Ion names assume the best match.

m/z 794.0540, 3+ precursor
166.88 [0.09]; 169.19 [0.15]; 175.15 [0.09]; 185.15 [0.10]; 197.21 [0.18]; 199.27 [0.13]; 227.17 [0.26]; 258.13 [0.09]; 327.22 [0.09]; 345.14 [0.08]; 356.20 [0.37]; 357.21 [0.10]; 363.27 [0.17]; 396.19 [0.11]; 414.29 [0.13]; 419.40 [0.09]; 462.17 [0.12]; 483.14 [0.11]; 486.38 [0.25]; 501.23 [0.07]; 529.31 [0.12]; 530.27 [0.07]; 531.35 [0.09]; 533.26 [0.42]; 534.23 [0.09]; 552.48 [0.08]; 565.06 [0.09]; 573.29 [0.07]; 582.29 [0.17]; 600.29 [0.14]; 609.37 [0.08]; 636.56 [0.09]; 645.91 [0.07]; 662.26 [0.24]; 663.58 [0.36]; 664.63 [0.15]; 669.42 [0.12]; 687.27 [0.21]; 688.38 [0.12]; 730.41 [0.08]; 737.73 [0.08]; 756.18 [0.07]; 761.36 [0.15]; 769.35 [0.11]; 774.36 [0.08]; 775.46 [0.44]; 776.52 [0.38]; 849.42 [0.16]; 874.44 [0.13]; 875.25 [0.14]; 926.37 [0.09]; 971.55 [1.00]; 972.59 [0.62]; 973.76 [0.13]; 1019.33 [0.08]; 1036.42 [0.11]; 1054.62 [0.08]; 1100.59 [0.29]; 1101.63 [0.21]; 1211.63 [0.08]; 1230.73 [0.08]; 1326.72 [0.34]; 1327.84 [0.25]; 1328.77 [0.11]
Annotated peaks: 175.15 -> y1 +R | 363.27 -> y3 +ST | 462.17 -> y4 +V | 533.26 -> y5 +A | 662.26 -> y6 +E | 775.46 -> y7 +L | 874.44 -> y8 +V | 971.55 -> y9 +P | 486.38 -> y9^2+ | 1100.59 -> y10 +E | 1326.72 -> y12 +PE | 663.58 -> y12^2+ | 737.73 -> y13^2+ +F | 1054.62 -> b11 | 1211.63 -> y11-18 | 1036.42 -> b11-18 | 258.13 -> b3-18 or y2-18 | 534.23 -> y5 M+1 | 972.59 -> y9 M+1 | 1101.63 -> y10 M+1 | 1327.84 -> y12 M+1
Candidate: STSSSSVSPSFPEEPVLEAVSTR (0.99)
PTMs: none; Calculated mass: 2379.1442 Da; Precursor error: -1.7 ppm; Explained intensity: 50%; Cleavages seen: 11 of 22; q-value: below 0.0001; From protein: Protein spire homolog 1 (SPIRE1, Q08AE8); Position in protein: 475-497; Species: Homo sapiens

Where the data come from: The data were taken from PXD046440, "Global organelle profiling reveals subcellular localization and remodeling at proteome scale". Species listed for the study: Homo sapiens and Human coronavirus OC43. Sample conditions: strain: HEK293; material: cells. enzyme=trypsin. MS instrument: Orbitrap Fusion Lumos | fragmentation: HCD. Fragment masses are of low resolution, good to about 0.5 m/z.